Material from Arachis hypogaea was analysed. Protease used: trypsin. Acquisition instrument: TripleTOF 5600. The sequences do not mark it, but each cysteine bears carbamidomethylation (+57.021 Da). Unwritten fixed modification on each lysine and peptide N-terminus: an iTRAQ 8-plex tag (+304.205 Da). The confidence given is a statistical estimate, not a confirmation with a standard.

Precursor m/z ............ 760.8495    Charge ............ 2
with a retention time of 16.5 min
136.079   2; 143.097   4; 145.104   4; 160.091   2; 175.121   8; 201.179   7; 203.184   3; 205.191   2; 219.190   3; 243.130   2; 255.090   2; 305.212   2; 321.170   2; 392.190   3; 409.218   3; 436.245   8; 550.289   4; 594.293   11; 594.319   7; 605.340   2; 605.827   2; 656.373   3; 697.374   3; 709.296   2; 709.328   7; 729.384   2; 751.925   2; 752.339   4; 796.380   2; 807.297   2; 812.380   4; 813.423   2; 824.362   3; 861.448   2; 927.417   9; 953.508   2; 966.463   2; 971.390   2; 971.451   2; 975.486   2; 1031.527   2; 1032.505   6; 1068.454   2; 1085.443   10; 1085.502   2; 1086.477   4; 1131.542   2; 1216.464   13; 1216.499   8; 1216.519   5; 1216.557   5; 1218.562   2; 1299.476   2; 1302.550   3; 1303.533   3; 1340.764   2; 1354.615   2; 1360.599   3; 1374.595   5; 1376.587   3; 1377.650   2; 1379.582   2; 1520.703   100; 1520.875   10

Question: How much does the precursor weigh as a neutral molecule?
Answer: 1519.684 Da, obtained as 2 × (m/z − 1.00728).

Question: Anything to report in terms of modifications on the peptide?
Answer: No reportable modification.

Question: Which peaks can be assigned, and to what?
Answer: y1 (175.121) | tag ion (305.212) | y3-NH3 (392.190) | y3 (409.218) | b1 (436.245) | b2 (550.289) | y5 (594.293) | b3 (697.374) | y6 (709.328) | precursor-NH3²⁺ (752.339) | b4 (812.380) | y7 (824.362) | b5 (927.417) | y9-NH3 (1068.454) | y9 (1085.443) | precursor (1520.703)

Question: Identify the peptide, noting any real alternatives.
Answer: MNFDDNAAYR
Match probability: 0.99